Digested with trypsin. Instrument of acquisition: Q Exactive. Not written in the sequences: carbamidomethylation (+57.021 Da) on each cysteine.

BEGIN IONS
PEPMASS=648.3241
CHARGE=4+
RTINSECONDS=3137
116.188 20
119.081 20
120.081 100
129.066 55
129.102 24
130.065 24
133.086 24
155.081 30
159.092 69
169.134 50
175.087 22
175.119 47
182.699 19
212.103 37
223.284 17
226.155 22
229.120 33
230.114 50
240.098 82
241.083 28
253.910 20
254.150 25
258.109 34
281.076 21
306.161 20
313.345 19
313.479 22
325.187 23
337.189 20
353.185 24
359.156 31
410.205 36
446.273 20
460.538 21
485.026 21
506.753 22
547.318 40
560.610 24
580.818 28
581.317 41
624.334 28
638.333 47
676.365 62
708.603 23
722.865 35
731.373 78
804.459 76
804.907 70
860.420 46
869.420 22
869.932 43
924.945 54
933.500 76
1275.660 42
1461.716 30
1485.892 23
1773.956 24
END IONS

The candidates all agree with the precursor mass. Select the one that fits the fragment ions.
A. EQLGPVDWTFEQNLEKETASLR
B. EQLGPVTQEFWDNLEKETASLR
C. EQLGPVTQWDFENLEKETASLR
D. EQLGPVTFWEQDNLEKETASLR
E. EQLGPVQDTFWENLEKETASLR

The answer is B, EQLGPVTQEFWDNLEKETASLR.

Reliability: high, 99%
Peak assignments: 120.081 [imm(F)] | 155.081 [internal GP] | 159.092 [imm(W)] | 175.119 [y1] | 230.114 [a2] | 240.098 [b2-H2O] | 241.083 [b2-NH3] | 254.150 [internal GPV] | 258.109 [b2] | 353.185 [b3-H2O] | 359.156 [internal TQE] | 410.205 [b4-H2O] | 446.273 [y4] | 547.318 [y5] | 580.818 [y10 2+] | 624.334 [b6] | 638.333 [y11 2+] | 676.365 [y6] | 722.865 [y12-NH3 2+] | 731.373 [y12 2+] | 804.459 [y7] | 804.907 [y13 2+] | 860.420 [y14-H2O 2+] | 869.420 [y14 2+] | 924.945 [y15-NH3 2+] | 933.500 [y8] | 1275.660 [y11]